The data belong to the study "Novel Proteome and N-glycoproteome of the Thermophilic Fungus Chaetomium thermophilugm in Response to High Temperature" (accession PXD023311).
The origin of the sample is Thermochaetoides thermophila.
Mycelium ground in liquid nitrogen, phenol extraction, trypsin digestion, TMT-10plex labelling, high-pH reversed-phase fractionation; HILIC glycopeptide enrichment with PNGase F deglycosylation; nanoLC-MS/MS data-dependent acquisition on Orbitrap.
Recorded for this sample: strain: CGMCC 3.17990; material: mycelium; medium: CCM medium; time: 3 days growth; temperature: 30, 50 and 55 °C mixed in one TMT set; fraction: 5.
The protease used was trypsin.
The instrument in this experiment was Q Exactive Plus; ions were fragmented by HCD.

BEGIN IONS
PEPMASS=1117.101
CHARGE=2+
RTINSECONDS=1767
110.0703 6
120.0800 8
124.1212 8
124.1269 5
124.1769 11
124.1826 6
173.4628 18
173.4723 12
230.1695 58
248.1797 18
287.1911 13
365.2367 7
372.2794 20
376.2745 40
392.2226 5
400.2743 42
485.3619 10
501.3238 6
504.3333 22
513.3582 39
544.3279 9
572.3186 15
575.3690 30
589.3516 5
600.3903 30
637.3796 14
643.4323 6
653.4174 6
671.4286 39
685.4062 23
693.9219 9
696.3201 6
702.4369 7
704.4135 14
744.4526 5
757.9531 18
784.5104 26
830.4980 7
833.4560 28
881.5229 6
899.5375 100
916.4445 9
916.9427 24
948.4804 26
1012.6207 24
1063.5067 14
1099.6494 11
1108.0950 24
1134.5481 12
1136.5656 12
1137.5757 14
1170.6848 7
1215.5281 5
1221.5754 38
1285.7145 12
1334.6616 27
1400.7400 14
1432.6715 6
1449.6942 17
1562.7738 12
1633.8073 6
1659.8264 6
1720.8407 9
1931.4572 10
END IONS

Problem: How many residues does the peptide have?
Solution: 17 residues long.

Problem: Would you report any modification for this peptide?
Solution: Modified: yes (a TMT 6/10/11-plex tag on the N-terminus and a TMT 6/10/11-plex tag on K17).

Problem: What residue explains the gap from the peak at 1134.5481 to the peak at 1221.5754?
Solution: Subtraction gives 87.0273, which matches the residue mass of serine (S) (87.0320).

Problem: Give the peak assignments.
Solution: 376.2745 -> y(1) +K(tmt); 504.3333 -> y(2) +Q; 575.3690 -> y(3) +A; 704.4135 -> y(4) +E; 833.4560 -> y(5) +E; 948.4804 -> y(6) +D; 1063.5067 -> y(7) +D; 1134.5481 -> y(8) +A; 1221.5754 -> y(9) +S; 1334.6616 -> y(10) +I; 1449.6942 -> y(11) +D; 1562.7738 -> y(12) +L; 1633.8073 -> y(13) +A; 1720.8407 -> y(14) +S; 287.1911 -> b(1) +(tmt)-G; 400.2743 -> b(2) +L; 513.3582 -> b(3) +I; 600.3903 -> b(4) +S; 671.4286 -> b(5) +A; 784.5104 -> b(6) +L; 899.5375 -> b(7) +D; 1012.6207 -> b(8) +I; 1099.6494 -> b(9) +S; 1170.6848 -> b(10) +A; 1285.7145 -> b(11) +D; 1400.7400 -> b(12) +D; 1432.6715 -> y(11)-NH3; 653.4174 -> b(5)-H2O; 881.5229 -> b(7)-H2O; 372.2794 -> a(2); 485.3619 -> a(3); 643.4323 -> a(5); 1108.0950 -> parent-H2O++; 230.1695 -> tag ion

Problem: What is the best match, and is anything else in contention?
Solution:
  (tmt)-GLISALDISADDEEAQK(tmt) | 99%

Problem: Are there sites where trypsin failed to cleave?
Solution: Zero.

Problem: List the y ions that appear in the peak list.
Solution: y1, y2, y3, y4, y5, y6, y7, y8, y9, y10, y11, y12, y13 and y14.